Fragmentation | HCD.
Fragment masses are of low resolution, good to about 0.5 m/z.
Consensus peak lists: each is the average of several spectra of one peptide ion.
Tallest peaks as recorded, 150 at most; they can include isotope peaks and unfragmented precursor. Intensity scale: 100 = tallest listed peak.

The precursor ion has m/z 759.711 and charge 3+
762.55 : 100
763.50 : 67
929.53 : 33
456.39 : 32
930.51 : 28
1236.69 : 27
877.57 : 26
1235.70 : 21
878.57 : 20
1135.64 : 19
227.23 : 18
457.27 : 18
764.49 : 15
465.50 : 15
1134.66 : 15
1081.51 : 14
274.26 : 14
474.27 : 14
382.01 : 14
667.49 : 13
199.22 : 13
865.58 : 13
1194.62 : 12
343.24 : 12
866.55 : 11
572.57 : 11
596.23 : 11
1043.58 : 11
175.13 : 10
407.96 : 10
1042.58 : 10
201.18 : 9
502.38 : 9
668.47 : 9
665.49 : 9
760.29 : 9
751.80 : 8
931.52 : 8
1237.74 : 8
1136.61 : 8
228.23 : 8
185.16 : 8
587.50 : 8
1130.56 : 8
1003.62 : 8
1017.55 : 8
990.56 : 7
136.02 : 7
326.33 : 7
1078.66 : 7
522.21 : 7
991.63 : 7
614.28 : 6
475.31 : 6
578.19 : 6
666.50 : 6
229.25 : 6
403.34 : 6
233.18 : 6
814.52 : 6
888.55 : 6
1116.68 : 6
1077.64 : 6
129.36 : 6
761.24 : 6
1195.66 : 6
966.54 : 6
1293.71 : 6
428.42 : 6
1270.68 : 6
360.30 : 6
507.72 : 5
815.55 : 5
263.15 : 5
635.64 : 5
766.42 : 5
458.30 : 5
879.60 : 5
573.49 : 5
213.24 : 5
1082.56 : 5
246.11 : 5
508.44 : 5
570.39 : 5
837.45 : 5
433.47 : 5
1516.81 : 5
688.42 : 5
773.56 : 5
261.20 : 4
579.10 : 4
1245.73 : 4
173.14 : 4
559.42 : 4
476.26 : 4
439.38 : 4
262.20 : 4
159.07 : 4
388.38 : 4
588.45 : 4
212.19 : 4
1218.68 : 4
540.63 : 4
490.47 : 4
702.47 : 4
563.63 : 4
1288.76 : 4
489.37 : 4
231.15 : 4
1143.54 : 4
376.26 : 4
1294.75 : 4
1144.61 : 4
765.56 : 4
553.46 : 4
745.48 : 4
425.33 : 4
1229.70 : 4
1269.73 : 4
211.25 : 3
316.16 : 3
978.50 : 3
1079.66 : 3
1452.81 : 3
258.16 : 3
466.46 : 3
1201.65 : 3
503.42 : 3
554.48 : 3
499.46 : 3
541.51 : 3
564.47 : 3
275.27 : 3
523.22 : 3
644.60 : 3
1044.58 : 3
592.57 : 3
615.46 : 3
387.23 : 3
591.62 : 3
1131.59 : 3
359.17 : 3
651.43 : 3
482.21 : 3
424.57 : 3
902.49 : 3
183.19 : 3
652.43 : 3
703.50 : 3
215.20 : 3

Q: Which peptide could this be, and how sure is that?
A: ARDLPNM(ox)DITGSLDPYVEVR (near certain)

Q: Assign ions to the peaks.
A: y(1) at 175.13, b(2)-NH3 at 211.25, y(2) at 274.26, b(3) at 343.24, y(6) 2+ at 382.01, y(3) at 403.34, b(7) 2+ at 407.96, b(4) at 456.39, b(8) 2+ at 465.50, y(4) at 502.38, y(4) isotope at 503.42, b(5) at 553.46, b(10) 2+ at 572.57, y(5) at 665.49, b(6) at 667.49, y(6) at 762.55, b(7) at 814.52, y(7) at 877.57, b(16) 2+ at 888.55, b(8) at 929.53, y(8) at 990.56, b(9) at 1042.58, y(9) at 1077.64, y(10) at 1134.66, y(11) at 1235.70

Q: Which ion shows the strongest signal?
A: m/z 762.55 = y(6); the last 6 residues (PYVEVR), charge 1+.